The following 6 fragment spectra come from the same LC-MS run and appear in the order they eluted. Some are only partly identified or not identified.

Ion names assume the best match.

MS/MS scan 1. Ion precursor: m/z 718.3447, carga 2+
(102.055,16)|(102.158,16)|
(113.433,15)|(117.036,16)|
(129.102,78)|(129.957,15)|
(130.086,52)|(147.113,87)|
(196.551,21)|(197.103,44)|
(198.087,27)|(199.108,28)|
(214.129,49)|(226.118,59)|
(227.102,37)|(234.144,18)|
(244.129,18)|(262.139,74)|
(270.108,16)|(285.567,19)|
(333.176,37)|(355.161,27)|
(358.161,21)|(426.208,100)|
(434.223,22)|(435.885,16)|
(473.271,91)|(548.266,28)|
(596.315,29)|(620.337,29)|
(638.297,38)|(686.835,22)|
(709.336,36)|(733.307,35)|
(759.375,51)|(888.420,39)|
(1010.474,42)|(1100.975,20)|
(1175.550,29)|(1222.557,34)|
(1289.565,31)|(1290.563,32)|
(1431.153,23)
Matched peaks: {"147.113": "y1", "262.139": "y2", "333.176": "y3", "434.223": "y4", "548.266": "y5", "1010.474": "y9", "1222.557": "y11", "214.129": "b2", "426.208": "b4", "596.315": "b6", "759.375": "b7", "888.420": "b8", "1289.565": "b12", "129.102": "y1-H2O", "130.086": "y1-NH3", "244.129": "y2-H2O", "197.103": "b2-NH3", "709.336": "p-H2O^2+", "270.108": "PDG internal", "102.055": "immonium E", "1290.563": "b12 13C"}
Leading candidate: GRPDGLYENTADK
Estimated probability: 0.99
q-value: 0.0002
Observed mass: 1434.675 Da

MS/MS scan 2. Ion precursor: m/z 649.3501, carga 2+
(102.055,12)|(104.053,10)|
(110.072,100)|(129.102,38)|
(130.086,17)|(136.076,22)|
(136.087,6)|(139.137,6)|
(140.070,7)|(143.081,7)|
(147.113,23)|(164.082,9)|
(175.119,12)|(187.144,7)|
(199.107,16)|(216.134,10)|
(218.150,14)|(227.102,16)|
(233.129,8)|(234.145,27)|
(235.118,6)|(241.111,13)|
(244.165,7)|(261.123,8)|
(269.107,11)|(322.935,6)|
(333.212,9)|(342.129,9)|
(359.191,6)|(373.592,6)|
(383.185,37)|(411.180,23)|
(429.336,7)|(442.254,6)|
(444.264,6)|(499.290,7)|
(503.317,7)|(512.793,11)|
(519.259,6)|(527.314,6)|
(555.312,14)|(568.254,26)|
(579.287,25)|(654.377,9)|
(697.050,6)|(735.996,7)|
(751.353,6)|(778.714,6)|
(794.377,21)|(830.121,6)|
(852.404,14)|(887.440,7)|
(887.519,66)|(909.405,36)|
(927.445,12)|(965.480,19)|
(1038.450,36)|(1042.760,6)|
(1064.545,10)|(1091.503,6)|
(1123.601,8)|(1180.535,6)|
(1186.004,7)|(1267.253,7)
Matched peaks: {"147.113": "y1", "234.145": "y2", "333.212": "y3", "503.317": "y5", "887.519": "y9", "444.264": "y9^2+", "512.793": "y10^2+", "143.081": "b2", "411.180": "b4", "852.404": "b9", "965.480": "b10", "1064.545": "b11", "129.102": "y1-H2O", "130.086": "y1-NH3", "216.134": "y2-H2O", "383.185": "a4", "359.191": "TSGL internal", "555.312": "PVTSGL internal", "104.053": "immonium M", "110.072": "immonium H"}
Leading candidate: AAMHPVTSGLVSK
Estimated probability: 0.99
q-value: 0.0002
Observed mass: 1296.686 Da
Another precursor seems to contribute: YPEDGSAPYGSR/2 at m/z 649.79, with y1 175.119, b2 261.123, y5 579.287, y8 794.377, y9 909.405, y10 1038.450

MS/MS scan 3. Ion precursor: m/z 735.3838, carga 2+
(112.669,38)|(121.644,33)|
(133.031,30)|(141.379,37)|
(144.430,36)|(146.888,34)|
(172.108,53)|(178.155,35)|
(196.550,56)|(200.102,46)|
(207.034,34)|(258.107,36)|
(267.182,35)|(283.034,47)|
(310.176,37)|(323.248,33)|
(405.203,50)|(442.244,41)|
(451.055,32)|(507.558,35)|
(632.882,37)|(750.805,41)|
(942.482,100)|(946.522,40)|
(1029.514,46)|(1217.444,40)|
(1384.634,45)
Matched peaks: {"942.482": "y9", "1029.514": "y10", "200.102": "b2", "172.108": "a2"}
Leading candidate: QAIQSPGVEGVQEK
Estimated probability: 0.60
Observed mass: 1468.753 Da

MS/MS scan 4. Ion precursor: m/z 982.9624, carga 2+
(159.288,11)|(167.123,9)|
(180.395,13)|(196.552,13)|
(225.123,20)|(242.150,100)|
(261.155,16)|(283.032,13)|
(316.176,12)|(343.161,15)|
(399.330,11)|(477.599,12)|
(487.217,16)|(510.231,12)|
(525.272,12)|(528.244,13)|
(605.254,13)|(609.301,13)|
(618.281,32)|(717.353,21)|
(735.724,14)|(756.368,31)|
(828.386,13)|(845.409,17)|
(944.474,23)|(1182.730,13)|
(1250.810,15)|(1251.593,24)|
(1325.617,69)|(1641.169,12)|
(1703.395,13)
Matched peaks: {"261.155": "y3", "618.281": "y6", "717.353": "y7", "845.409": "y8", "944.474": "y9", "1251.593": "y12", "242.150": "b2", "487.217": "y5-NH3", "828.386": "y8-NH3", "225.123": "b2-NH3"}
Leading candidate: IQIEDDGSYVQVNQDGGK
Estimated probability: 0.90
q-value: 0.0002
Observed mass: 1963.910 Da

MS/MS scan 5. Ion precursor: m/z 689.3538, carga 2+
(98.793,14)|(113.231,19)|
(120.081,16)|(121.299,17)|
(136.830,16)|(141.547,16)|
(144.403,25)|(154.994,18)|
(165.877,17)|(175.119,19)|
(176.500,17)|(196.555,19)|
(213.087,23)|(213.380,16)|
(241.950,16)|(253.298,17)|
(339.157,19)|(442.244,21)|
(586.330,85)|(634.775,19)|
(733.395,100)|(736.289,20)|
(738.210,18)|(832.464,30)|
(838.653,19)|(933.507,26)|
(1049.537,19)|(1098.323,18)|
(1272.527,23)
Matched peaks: {"175.119": "y1", "586.330": "y5", "733.395": "y6", "832.464": "y7", "933.507": "y8", "213.087": "b2-H2O", "120.081": "immonium F"}
Leading candidate: ETVDTVFPSNIR
Estimated probability: 0.90
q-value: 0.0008
Observed mass: 1376.693 Da

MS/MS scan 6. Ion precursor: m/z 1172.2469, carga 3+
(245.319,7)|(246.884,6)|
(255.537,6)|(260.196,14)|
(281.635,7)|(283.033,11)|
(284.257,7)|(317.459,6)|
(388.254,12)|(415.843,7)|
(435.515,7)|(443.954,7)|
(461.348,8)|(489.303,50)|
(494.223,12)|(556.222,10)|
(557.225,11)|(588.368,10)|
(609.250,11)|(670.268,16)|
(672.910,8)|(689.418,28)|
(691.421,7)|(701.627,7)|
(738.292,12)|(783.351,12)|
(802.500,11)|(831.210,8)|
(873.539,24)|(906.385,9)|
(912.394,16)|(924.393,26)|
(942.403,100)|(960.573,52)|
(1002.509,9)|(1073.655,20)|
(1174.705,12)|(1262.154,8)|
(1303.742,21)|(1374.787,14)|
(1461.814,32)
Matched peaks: {"260.196": "y2", "388.254": "y3", "489.303": "y4", "588.368": "y5", "689.418": "y6", "802.500": "y7", "873.539": "y8", "960.573": "y9", "1073.655": "y10", "1174.705": "y11", "1303.742": "y12", "1374.787": "y13", "1461.814": "y14", "942.403": "b9", "494.223": "b5-H2O", "609.250": "b6-H2O", "738.292": "b7-H2O", "924.393": "b9-H2O", "556.222": "PEEAE internal", "670.268": "PEEAEN internal"}
Leading candidate: EPVGEDESVPEEAENLESLSAETLSALTVTQIK
Estimated probability: 0.90
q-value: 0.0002
Observed mass: 3513.719 Da

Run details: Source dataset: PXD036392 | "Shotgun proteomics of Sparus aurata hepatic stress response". Sample: Sparus aurata. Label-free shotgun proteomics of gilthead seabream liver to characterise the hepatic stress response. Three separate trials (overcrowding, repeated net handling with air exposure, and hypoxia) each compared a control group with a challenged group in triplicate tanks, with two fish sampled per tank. The peptides result from digestion with trypsin. Measurements were performed with Q Exactive as the instrument.